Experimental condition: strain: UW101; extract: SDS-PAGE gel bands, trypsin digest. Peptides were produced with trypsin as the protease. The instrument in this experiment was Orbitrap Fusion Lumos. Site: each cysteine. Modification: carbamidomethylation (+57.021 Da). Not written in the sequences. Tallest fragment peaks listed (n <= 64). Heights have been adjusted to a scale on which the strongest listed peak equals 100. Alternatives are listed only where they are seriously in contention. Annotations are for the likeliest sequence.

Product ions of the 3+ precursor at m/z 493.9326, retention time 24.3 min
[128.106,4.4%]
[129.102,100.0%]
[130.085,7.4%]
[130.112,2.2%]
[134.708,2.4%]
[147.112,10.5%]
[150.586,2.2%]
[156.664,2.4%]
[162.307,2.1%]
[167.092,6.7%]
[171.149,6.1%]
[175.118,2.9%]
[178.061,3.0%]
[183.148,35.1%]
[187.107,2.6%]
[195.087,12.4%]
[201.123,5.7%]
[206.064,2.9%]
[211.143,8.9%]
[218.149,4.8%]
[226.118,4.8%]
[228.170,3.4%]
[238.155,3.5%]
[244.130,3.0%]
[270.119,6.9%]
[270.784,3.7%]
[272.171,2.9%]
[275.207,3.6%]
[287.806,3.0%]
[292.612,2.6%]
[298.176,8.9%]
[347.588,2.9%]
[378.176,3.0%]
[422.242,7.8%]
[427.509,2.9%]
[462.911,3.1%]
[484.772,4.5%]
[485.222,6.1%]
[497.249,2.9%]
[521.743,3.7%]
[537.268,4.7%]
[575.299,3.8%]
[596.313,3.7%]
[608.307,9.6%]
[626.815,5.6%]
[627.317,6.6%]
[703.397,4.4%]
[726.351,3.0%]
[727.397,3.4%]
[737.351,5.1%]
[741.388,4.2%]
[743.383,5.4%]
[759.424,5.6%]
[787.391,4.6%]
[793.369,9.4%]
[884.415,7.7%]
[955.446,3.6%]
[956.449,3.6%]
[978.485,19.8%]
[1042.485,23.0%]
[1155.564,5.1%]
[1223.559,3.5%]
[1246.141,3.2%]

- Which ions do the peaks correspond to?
  - y(1), 147.112
- y(2), 275.207
- y(3), 422.242
- y(4), 537.268
- y(5), 608.307
- y(6), 737.351
- y(7), 884.415
- y(8), 955.446
- y(9), 1042.485
- y(9)++, 521.743
- y(10), 1155.564
- y(11)++, 626.815
- b(2), 228.170
- y(1)-H2O, 129.102
- y(1)-NH3, 130.085
- y(9)-CH4SO, 978.485
- b(2)-NH3, 211.143
- internal-PIS, 298.176
- y(11)++ isotope, 627.317
- y(8) isotope, 956.449

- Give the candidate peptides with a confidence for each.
  VKPISAFEADM[Oxidation]KK (0.99)

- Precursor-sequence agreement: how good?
  Expected m/z 493.9340; deviation -2.9 ppm.

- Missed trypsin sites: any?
  Number missed: 1, directly after K12.